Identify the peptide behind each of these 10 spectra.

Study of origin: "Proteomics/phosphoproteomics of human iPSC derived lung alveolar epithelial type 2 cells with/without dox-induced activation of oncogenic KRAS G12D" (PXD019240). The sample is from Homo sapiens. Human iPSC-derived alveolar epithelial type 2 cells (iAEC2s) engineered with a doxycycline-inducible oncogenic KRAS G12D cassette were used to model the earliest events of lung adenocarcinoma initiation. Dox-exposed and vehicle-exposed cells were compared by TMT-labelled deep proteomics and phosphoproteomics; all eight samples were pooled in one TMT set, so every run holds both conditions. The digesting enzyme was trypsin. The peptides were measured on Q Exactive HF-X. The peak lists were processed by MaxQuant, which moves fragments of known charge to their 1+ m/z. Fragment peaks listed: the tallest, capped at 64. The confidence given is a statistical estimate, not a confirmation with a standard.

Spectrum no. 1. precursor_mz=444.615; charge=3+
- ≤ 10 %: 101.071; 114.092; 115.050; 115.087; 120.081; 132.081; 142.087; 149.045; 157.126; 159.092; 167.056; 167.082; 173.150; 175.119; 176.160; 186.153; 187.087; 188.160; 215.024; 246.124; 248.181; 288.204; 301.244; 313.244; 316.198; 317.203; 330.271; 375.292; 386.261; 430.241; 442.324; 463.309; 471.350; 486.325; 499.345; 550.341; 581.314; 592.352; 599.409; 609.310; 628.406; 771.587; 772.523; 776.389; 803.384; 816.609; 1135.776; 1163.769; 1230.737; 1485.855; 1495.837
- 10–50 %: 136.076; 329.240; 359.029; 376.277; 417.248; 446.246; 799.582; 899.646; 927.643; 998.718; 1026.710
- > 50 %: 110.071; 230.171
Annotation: 376.28: y1; 463.31: y2; 592.35: y3; 417.25: y5++; 142.09: b1; 499.35: b2; 114.09: a1; 471.35: a2; 599.41: a3; 101.07: immonium Q; 230.17: tag ion
Assignment: [+42.0106]-VK[+229.1629]QIESK[+229.1629] (0.90)
Chemical formula: C54[13C]8H108N12[15N]2O17
Source protein: Thioredoxin (TXN, P10599)
Protein's organism: Homo sapiens
Order not fixed by the main ion series: Q3-I4

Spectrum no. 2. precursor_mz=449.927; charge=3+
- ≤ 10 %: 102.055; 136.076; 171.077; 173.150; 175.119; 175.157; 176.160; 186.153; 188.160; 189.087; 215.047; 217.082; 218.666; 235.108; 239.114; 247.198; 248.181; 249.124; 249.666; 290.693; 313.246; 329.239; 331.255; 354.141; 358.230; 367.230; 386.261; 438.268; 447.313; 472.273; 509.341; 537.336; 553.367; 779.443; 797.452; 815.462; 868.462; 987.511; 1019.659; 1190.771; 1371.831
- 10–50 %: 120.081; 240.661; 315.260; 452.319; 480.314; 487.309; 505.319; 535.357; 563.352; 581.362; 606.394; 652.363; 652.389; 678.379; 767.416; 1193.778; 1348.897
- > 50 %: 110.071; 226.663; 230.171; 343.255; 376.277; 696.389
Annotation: 376.28: y1; 505.32: y2; 652.39: y3; 767.42: y4; 868.46: y5; 343.26: b1; 480.31: b2; 240.66: b2++; 581.36: b3; 696.39: b4; 487.31: y2-H2O; 987.51: y6-H2O; 563.35: b3-H2O; 678.38: b4-H2O; 315.26: a1; 452.32: a2; 553.37: a3; 189.09: int(TD-CO); 217.08: int(TD); 239.11: int(HT); 354.14: int(HTD); 102.06: immonium E; 110.07: immonium H; 120.08: immonium F; 230.17: tag ion
Assignment: [+229.1629]-IHTDFEK[+229.1629] (0.99)
Chemical formula: C56[13C]8H100N12[15N]2O17
Source protein: Obg-like ATPase 1 (OLA1, Q9NTK5)
Protein's organism: Homo sapiens
Order not fixed by the main ion series: none

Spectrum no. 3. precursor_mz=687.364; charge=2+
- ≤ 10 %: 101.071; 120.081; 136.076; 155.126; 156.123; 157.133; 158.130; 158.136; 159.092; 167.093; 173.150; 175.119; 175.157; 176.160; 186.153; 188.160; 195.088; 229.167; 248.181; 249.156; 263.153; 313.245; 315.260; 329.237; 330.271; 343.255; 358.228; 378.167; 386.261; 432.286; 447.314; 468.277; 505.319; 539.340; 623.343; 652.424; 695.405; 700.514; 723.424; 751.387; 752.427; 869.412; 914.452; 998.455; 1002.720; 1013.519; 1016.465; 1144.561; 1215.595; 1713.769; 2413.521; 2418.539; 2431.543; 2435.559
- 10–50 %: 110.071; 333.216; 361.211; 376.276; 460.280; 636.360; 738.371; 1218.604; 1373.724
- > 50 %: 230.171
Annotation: 376.28: y1; 505.32: y2; 636.36: y3; 751.39: y4; 914.45: y5; 1013.52: y6; 361.21: b1; 460.28: b2; 623.34: b3; 738.37: b4; 869.41: b5; 998.46: b6; 333.22: a1; 432.29: a2; 1373.72: p; 378.17: int(VYD); 136.08: immonium Y; 230.17: tag ion
Assignment: [+229.1629]-MVYDMEK[+229.1629] (0.99)
Chemical formula: C55[13C]8H102N10[15N]2O17S2
Source protein: Nicastrin (NCSTN, Q92542)
Protein's organism: Homo sapiens
Order not fixed by the main ion series: none

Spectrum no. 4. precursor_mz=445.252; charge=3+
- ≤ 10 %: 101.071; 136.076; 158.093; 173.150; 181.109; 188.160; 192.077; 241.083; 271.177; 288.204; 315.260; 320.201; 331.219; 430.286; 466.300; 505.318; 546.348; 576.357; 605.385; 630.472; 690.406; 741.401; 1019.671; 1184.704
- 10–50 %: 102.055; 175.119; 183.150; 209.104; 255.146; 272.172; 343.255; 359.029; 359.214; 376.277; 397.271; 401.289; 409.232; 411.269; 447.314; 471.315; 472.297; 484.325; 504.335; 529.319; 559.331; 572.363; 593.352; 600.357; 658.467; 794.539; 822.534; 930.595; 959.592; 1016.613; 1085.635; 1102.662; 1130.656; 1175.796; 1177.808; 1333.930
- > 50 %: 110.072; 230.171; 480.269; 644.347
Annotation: 175.12: y1; 272.17: y2; 409.23: y3; 480.27: y4; 593.35: y5; 690.41: y6; 359.21: b1; 472.30: b2; 529.32: b3; 644.35: b4; 741.40: b5; 158.09: y1-NH3; 255.15: y2-NH3; 331.22: a1; 102.06: immonium E; 110.07: immonium H; 230.17: tag ion
Assignment: [+229.1629]-ELGDPIAHPR (0.99)
Chemical formula: C56[13C]4H97N16[15N]O17
Source protein: Zinc finger protein 691 (ZNF691, Q5VV52)
Protein's organism: Homo sapiens
Order not fixed by the main ion series: none

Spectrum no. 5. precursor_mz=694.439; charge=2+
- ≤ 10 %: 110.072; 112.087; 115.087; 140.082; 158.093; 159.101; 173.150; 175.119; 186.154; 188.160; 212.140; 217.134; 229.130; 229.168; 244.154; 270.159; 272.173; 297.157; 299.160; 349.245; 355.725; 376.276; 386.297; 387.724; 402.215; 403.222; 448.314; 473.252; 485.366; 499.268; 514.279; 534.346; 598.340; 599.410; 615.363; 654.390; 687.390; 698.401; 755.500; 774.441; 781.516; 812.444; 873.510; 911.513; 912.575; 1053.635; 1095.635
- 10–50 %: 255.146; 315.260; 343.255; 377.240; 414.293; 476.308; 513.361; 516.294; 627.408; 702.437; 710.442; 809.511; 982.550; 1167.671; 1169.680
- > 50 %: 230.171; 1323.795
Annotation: 376.28: y1; 534.35: y3; 702.44: y5; 912.58: y7; 377.24: b1; 476.31: b2; 349.25: a1; 448.31: a2; 230.17: tag ion
Assignment: [+229.1629]-FVPLPASAK[+229.1629] (0.90)
Chemical formula: C61[13C]8H112N12[15N]2O15
Source protein: Tapasin (TAPBP, O15533)
Protein's organism: Homo sapiens
Order not fixed by the main ion series: P3-L4, P5-A6, S7-A8

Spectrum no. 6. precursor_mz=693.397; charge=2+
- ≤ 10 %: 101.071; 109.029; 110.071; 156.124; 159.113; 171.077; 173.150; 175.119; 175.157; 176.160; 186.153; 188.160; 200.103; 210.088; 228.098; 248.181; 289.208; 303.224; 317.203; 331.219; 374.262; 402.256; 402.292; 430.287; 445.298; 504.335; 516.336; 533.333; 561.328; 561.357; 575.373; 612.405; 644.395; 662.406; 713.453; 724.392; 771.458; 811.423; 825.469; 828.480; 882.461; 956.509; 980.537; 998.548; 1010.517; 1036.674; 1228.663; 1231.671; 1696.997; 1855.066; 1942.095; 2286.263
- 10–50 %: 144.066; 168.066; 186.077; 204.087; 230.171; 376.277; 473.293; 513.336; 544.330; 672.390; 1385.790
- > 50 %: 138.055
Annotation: 376.28: y1; 504.34: y2; 575.37: y3; 662.41: y4; 825.47: y5; 956.51: y6; 317.20: b1; 430.29: b2; 561.33: b3; 724.39: b4; 811.42: b5; 882.46: b6; 1010.52: b7; 644.40: y4-H2O; 289.21: a1; 402.29: a2; 533.33: a3; 1385.79: p; 101.07: immonium Q; 230.17: tag ion
Assignment: [+229.1629]-SLMYSAQK[+229.1629] (0.90)
Chemical formula: C56[13C]8H106N12[15N]2O17S
Source protein: 1-phosphatidylinositol 4,5-bisphosphate phosphodiesterase gamma-1 (PLCG1, P19174)
Protein's organism: Homo sapiens
Order not fixed by the main ion series: none

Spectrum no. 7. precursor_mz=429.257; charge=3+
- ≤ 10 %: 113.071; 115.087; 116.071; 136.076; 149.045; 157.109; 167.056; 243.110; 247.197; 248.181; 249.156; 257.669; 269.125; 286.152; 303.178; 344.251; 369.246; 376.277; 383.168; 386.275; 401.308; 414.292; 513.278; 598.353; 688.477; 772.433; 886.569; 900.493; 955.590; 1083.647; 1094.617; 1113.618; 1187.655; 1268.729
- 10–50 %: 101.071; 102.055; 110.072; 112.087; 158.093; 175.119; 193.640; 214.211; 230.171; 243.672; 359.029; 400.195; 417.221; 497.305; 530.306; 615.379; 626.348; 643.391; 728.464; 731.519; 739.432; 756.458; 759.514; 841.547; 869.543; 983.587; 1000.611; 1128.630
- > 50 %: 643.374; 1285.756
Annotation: 175.12: y1; 303.18: y2; 417.22: y3; 530.31: y4; 643.39: y5; 772.43: y6; 900.49: y7; 386.28: b1; 193.64: b1++; 257.67: b2++; 643.37: b3; 756.46: b4; 869.54: b5; 983.59: b6; 157.11: y1-H2O; 158.09: y1-NH3; 286.15: y2-NH3; 400.20: y3-NH3; 513.28: y4-NH3; 497.31: b2-NH3; 249.16: b2-NH3++; 626.35: b3-NH3; 739.43: b4-NH3; 1094.62: b7-NH3; 615.38: a3; 728.46: a4; 841.55: a5; 955.59: a6; 1285.76: p; 243.11: int(NQ); 101.07: immonium Q; 102.06: immonium E; 112.09: immonium R-NH3; 230.17: tag ion
Assignment: [+229.1629]-RQELLNQR (0.99)
Chemical formula: C51[13C]4H97N18[15N]O16
Source protein: Intersectin-1 (ITSN1, Q15811)
Protein's organism: Homo sapiens
Order not fixed by the main ion series: none

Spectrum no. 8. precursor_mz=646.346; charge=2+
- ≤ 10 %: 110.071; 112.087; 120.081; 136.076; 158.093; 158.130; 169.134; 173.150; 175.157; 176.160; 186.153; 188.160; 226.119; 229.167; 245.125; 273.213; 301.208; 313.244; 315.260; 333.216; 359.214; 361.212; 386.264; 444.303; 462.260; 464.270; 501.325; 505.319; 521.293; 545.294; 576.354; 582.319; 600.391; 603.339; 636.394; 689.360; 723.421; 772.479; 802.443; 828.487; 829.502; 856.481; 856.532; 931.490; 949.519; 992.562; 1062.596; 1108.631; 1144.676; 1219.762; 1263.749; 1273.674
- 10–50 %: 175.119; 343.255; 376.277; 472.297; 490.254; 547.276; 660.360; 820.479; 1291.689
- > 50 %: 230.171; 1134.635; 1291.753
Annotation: 175.12: y1; 689.36: y7; 802.44: y8; 931.49: y9; 361.21: b1; 490.25: b2; 603.34: b3; 660.36: b4; 856.48: b6; 158.09: y1-NH3; 245.13: y2-NH3; 333.22: a1; 462.26: a2; 828.49: a6; 1291.69: p; 112.09: immonium R-NH3; 230.17: tag ion
Assignment: [+229.1629]-MEIGPVSSSR (0.90)
Chemical formula: C51[13C]4H95N14[15N]O18S
Source protein: Elongator complex protein 4 (ELP4, Q96EB1)
Protein's organism: Homo sapiens
Order not fixed by the main ion series: P5-V6

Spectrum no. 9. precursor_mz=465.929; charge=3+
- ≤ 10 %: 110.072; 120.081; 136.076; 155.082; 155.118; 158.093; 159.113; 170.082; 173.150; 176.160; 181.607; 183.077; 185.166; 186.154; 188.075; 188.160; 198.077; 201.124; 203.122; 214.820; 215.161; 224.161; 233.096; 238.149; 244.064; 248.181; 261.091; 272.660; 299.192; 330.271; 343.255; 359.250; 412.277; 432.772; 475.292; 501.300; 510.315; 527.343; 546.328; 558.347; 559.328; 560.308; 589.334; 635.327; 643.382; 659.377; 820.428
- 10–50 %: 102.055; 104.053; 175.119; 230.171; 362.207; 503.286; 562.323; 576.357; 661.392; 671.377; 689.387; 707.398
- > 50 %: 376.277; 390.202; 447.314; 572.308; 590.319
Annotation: 376.28: y1; 447.31: y2; 224.16: y2++; 576.36: y3; 707.40: y4; 390.20: b1; 503.29: b2; 590.32: b3; 689.39: b4; 820.43: b5; 359.25: y1-NH3; 558.35: y3-H2O; 559.33: y3-NH3; 572.31: b3-H2O; 671.38: b4-H2O; 362.21: a1; 475.29: a2; 562.32: a3; 661.39: a4; 201.12: int(LS); 233.10: int(ME-CO); 261.09: int(ME); 102.06: immonium E; 104.05: immonium M; 230.17: tag ion
Assignment: [+229.1629]-C[+57.0215]LSVMEAK[+229.1629] (0.99)
Chemical formula: C54[13C]8H108N12[15N]2O17S2
Source protein: Alanine--tRNA ligase, cytoplasmic (AARS1, P49588)
Protein's organism: Homo sapiens
Order not fixed by the main ion series: none

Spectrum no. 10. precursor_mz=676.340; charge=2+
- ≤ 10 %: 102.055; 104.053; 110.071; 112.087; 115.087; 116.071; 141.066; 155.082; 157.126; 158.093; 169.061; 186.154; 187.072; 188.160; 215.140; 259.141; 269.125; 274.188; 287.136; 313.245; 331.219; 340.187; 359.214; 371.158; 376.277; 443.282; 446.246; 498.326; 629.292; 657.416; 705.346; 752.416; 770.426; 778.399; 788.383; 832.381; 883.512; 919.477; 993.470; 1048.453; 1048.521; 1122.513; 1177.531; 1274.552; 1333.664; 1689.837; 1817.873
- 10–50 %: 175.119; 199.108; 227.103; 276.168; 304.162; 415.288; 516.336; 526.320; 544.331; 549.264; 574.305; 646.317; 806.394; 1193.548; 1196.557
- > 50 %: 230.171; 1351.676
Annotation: 175.12: y1; 304.16: y2; 993.47: y8; 359.21: b1; 446.25: b2; 574.31: b3; 705.35: b4; 806.39: b5; 919.48: b6; 1048.52: b7; 158.09: y1-NH3; 287.14: y2-NH3; 788.38: b5-H2O; 331.22: a1; 778.40: a5; 1351.68: p; 102.06: immonium E; 104.05: immonium M; 112.09: immonium R-NH3; 230.17: tag ion
Assignment: [+229.1629]-ESQMTIEER (0.99)
Chemical formula: C52[13C]4H95N14[15N]O21S
Source protein: Supervillin (SVIL, O95425)
Protein's organism: Homo sapiens
Order not fixed by the main ion series: none